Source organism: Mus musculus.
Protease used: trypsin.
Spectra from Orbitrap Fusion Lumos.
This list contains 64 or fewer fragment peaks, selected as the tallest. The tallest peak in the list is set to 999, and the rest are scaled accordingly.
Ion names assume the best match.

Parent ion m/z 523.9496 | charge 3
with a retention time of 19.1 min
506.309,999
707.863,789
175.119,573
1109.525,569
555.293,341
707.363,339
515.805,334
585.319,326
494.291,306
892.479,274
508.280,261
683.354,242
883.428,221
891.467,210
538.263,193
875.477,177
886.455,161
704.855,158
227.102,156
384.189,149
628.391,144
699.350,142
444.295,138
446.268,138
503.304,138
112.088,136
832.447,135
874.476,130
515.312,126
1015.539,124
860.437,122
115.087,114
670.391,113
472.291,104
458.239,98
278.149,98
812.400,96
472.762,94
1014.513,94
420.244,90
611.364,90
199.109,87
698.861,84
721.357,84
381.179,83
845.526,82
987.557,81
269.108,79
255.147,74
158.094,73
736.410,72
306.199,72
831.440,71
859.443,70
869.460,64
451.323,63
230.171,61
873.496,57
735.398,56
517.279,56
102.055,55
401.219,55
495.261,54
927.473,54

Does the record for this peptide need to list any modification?
Yes, namely a TMTpro tag on the N-terminus.

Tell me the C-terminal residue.
It is arginine (R).

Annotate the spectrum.
175.119: y1
401.219: y3
458.239: y4
555.293: y5
278.149: y5++
683.354: y7
812.400: y8
883.428: y9
1109.525: y11
472.762: b6++
1015.539: b7
508.280: b7++
585.319: b9++
158.094: y1-NH3
384.189: y3-NH3
538.263: y5-NH3
670.391: b3-NH3
987.557: a7
381.179: PGPE internal
102.055: immonium E
112.088: immonium R-NH3

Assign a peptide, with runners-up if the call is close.
(tmtpro)-RPEAEGAPGPER (firm)

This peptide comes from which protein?
OTU domain-containing protein 7A (Otud7a, Q8R554), residues 698 to 709.

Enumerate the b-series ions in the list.
b6, b7 and b9.

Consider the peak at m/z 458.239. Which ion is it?
Ion y4 is the peak at m/z 458.239: the last 4 residues (GPER), charge 1+.

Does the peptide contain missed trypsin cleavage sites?
Missed sites: 0.